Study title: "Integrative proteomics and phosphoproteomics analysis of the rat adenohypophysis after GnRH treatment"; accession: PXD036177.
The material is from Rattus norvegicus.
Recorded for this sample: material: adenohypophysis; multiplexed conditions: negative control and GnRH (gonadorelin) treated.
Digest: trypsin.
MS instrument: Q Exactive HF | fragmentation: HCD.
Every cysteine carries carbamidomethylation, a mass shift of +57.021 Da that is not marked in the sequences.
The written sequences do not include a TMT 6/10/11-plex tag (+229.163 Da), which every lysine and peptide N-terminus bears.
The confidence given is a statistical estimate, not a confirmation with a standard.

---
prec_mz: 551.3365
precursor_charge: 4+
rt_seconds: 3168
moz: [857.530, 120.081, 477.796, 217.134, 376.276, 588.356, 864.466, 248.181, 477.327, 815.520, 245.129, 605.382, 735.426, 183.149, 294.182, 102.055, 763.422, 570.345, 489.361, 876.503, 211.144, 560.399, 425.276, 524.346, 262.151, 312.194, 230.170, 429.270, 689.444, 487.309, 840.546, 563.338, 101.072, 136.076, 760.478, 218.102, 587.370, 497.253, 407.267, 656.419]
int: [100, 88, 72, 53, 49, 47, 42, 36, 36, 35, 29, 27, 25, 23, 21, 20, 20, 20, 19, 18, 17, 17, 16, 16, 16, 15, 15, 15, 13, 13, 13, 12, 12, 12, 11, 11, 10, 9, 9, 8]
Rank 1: GSLTFEPLTLVPIQTK (prob. 99%)
Chemical formula: C97[13C]8H174N20[15N]2O28
Theoretical neutral mass: 2201.3077 Da
Matched intensity: 49%
Cleavages seen: 8 of 15
Organism: Rattus norvegicus
Observed mass: 2201.317 Da
Order not fixed by the main ion series: G1-L3, P7-V11, P12-I13
Peaks accounted for:
  376.276 y1
  477.327 y2
  605.382 y3
  815.520 y5
  487.309 b3
  588.356 b4
  735.426 b5
  864.466 b6
  587.370 y3-H2O
  570.345 b4-H2O
  294.182 PLT-H2O internal
  312.194 PLT internal
  425.276 PLTL internal
  524.346 PLTLV internal
  101.072 imm Q
  102.055 imm E
  120.081 imm F
  230.170 intact tag